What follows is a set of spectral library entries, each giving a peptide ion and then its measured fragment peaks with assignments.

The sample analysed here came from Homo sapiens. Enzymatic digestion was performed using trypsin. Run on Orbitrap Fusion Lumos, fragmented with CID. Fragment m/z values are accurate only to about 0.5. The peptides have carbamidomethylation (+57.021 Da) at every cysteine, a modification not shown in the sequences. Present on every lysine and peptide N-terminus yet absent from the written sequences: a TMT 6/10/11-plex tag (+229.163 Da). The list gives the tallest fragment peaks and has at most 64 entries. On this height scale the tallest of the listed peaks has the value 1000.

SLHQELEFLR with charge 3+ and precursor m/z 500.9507
(567.42,1000) = b3+
(412.82,956) = b5++
(495.31,939) = precursor-H2O+++
(458.87,716)
(348.28,644) = b4++
(677.46,600) = y5+
(806.55,503) = y6+
(564.39,448) = y4+
(430.37,379) = b2+
(469.39,348) = b6++
(435.38,326) = y3+
(533.90,245) = b7++
(284.33,189) = b3++
(292.76,180)
(934.60,169) = y7+
(467.88,167) = y7++
(489.29,158)
(607.37,138) = b8++
(398.83,124)
(539.43,122) = a3+
(483.19,114)
(492.06,112)
(334.27,101)
(455.34,87)
(376.37,79)
(288.25,71) = y2+
(317.23,69) = b1+
(568.37,67) = b3+ isotope
(270.23,65) = y2-H2O+
(626.33,61)
(175.14,57) = y1+
(807.47,55)
(339.33,54)
(438.38,53)
(678.48,53)
(917.61,52)
(788.52,51) = y6-H2O+
(479.78,51)
(755.38,51)
(404.35,50)
(536.44,47) = y8++
(449.75,46)
(479.04,45)
(354.21,44)
(750.94,44)
(258.15,42)
(566.62,41)
(402.33,41) = a2+
(373.88,40)
(525.35,40)
(593.43,39)
(565.37,39) = y4+ isotope
(460.98,38)
(371.27,37)
(598.91,36)
(429.51,36)
(484.66,36)
(672.22,34)
(546.35,33) = y4-H2O+
(519.84,31)
(434.68,30)
(458.16,29)
(243.18,29)
(608.19,27)
How sure: very high, 99%

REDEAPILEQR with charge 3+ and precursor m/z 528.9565
(641.93,1000) = b9++
(315.71,864) = b3++
(303.21,404) = y2+
(380.26,295) = b4++
(955.62,271) = y8+
(755.52,270) = y6+
(577.36,243) = b8++
(511.11,224)
(517.21,222)
(415.75,212) = b5++
(520.85,168) = b7++
(545.40,143) = y4+
(523.08,129) = precursor-H2O+++
(457.22,121)
(464.29,117) = b6++
(826.61,116) = y7+
(498.21,116)
(706.00,115) = b10++
(519.99,108)
(279.74,93)
(378.32,84) = y6++
(432.41,83) = y3+
(628.00,81)
(506.91,80)
(714.04,78)
(715.08,76)
(507.57,70)
(267.13,67)
(830.43,65) = b5+
(658.50,63) = y5+
(244.21,61)
(813.47,61)
(513.44,60)
(286.18,59)
(401.84,59)
(512.55,58)
(657.52,56)
(508.45,56)
(518.03,55)
(742.43,53) = b4-NH3+
(366.26,52)
(500.27,51)
(379.62,50)
(492.33,50)
(506.22,48)
(590.39,47)
(497.24,45)
(400.32,41)
(493.36,39)
(433.43,39)
(376.34,37)
(483.08,37)
(473.42,34)
(563.38,33)
(258.18,32)
(514.37,32)
(501.09,32)
(716.09,32)
(756.39,31) = y6+ isotope
(591.39,31)
(428.16,30)
(458.11,30)
(620.49,30)
(502.89,30)
How sure: very high, 99%